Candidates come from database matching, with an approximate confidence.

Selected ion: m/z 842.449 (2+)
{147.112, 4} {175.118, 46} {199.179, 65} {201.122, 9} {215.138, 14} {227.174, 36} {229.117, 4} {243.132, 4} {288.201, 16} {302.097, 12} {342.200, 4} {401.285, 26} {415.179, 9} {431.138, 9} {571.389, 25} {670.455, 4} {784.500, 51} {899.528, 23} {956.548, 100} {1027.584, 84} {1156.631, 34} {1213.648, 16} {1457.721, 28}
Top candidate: LLDQ[Deamidated]GQ[Deamidated]AGDNIGVLLR (95%)
Modified residues: deamidation on Q4 and deamidation on Q6 | Molecular formula: C72H122N20O26 | Monoisotopic mass: 1682.8839 Da
Peak identities:
ion	m/z
y1	175.118
y2	288.201
y3	401.285
y6	670.455
y7	784.500
y8	899.528
y9	956.548
y10	1027.584
y11	1156.631
y12	1213.648
y14	1457.721
b2	227.174
b3	342.200
a2	199.179
internal LD-CO	201.122
internal LD	229.117
internal DQ[Deamidated]G	302.097
internal LDQ[Deamidated]G	415.179
internal DQ[Deamidated]GQ[Deamidated]	431.138

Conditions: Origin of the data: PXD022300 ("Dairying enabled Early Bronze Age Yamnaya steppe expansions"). The sample: organism: Homo sapiens; material: dental calculus (ancient). Cleavage enzyme: trypsin. Instrument | Q Exactive HF.